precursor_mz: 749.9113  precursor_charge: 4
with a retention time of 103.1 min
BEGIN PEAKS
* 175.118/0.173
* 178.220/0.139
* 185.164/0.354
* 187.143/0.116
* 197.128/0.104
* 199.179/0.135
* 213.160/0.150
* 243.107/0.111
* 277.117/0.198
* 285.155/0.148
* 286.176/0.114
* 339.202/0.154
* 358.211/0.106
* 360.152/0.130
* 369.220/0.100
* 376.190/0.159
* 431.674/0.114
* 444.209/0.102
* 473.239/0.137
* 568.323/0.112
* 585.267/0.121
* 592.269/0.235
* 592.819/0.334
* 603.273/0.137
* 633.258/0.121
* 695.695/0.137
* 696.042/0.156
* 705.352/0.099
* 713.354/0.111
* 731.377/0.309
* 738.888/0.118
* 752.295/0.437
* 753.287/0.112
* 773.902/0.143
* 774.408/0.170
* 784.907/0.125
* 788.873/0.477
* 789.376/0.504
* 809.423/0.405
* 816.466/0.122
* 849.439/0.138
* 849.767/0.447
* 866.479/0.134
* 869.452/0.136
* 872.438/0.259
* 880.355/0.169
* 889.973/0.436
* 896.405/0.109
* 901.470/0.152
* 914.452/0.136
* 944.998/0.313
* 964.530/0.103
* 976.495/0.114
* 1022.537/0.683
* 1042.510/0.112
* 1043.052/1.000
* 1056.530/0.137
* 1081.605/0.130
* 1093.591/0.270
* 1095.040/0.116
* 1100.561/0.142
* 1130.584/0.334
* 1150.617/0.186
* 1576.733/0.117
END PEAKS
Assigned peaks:
ion	m/z
y1 +R	175.118
y3 +PP	369.220
y8	1022.537
y9 +K	1150.617
y13++	773.902
y14++ +A	809.423
y16++ +AL	901.470
y17++ +S	944.998
y19++ +PV	1043.052
y19+++	695.695
y20++ +T	1093.591
b2 +VL	213.160
b4-H2O	339.202
a2	185.164
GGQ internal	243.107
y13++ isotope	774.408
Leading candidate: VLGSVGGQLTPVSALAASTHKPWLEQPPR
Confidence: very likely, 90%
Other possibilities: nothing close
PTMs: none
Calculated monoisotopic mass: 2995.6243 Da
Precursor mass error: -2.7 ppm
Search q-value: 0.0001
Taxon: Homo sapiens
Observed mass: 2995.616 Da
Order not fixed by the main ion series: V1-L2, G3-L9, P11-V12, A14-L15, A17-H20, P22-Q26

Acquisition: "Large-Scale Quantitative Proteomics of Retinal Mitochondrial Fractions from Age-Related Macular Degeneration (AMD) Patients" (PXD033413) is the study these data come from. The sample was obtained from Homo sapiens. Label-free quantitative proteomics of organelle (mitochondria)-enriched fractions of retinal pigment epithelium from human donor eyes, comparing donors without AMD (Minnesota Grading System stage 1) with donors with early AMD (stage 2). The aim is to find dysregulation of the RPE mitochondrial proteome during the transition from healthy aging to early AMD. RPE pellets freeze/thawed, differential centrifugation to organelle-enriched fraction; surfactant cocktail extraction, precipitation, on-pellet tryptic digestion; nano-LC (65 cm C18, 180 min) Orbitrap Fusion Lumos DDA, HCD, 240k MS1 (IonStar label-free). Proteolysis was carried out with trypsin. The peptides were measured on Orbitrap Fusion Lumos.